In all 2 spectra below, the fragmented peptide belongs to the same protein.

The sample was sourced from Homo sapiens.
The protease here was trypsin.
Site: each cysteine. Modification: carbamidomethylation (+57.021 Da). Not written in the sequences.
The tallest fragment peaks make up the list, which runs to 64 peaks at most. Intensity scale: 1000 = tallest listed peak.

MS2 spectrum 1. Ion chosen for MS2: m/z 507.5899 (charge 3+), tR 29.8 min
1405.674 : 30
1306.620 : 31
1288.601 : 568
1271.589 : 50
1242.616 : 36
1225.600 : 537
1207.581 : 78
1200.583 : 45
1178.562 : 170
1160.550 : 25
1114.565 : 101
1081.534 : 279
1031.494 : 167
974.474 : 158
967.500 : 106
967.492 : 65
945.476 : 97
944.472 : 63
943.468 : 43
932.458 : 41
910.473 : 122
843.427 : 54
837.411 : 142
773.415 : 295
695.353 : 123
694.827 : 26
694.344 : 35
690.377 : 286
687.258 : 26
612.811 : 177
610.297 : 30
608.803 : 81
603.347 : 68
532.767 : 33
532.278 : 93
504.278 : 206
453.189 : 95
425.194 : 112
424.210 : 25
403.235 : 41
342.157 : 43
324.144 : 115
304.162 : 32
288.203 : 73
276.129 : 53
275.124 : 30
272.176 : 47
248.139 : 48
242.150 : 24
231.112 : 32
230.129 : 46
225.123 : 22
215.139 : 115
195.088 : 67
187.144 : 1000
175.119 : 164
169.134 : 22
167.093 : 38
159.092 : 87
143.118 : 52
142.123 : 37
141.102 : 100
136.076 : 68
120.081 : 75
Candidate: TLQFGHM[Oxidation]SVTVER [very strong]
Fragment matches: 187.144 (a(2)), 1288.601 (y(11)-H2O), 773.415 (y(7)-CH4SO), 690.377 (y(6)), 504.278 (y(4)), 1178.562 (y(10)), 1031.494 (y(9)), 175.119 (y(1)), 974.474 (y(8)), 837.411 (y(7)), 910.473 (y(8)-CH4SO), 215.139 (b(2)), 1114.565 (y(10)-CH4SO), 120.081 (imm F), 603.347 (y(5)), 195.088 (internal-GH), 967.492 (y(9)-CH4SO), 1200.583 (b(11)-NH3), 342.157 (internal-FGH), 167.093 (internal-GH-CO), 1242.616 (y(11)-CH4SO), 304.162 (y(2)), 1306.620 (y(11)), 1160.550 (y(10)-H2O), 242.150 (internal-LQ)

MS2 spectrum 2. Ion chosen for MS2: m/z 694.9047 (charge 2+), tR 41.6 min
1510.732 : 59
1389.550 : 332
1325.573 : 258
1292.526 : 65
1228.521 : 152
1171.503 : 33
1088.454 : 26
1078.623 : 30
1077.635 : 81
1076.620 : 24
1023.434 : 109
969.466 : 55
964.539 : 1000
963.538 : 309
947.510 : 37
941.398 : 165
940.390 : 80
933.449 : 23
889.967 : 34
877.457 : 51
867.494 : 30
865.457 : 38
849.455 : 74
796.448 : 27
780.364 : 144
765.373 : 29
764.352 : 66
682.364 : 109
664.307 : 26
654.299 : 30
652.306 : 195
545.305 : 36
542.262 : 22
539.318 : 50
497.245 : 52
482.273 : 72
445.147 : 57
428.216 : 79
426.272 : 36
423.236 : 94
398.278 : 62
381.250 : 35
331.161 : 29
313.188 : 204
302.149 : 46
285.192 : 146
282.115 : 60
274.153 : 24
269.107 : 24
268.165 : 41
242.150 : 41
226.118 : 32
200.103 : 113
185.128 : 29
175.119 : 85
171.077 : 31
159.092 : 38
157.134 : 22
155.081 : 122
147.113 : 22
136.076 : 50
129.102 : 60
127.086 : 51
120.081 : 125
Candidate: AGALLPAIHEQLR [very strong]
Fragment matches: 963.538 (y(8)), 313.188 (b(4)), 285.192 (a(4)), 200.103 (b(3)), 682.364 (y(5)), 175.119 (y(1)), 849.455 (y(7)-NH3), 482.273 (y(8)++), 398.278 (a(5)), 426.272 (b(5)), 545.305 (y(4)), 1076.620 (y(9))

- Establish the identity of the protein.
  Laminin subunit alpha-5 (LAMA5, O15230).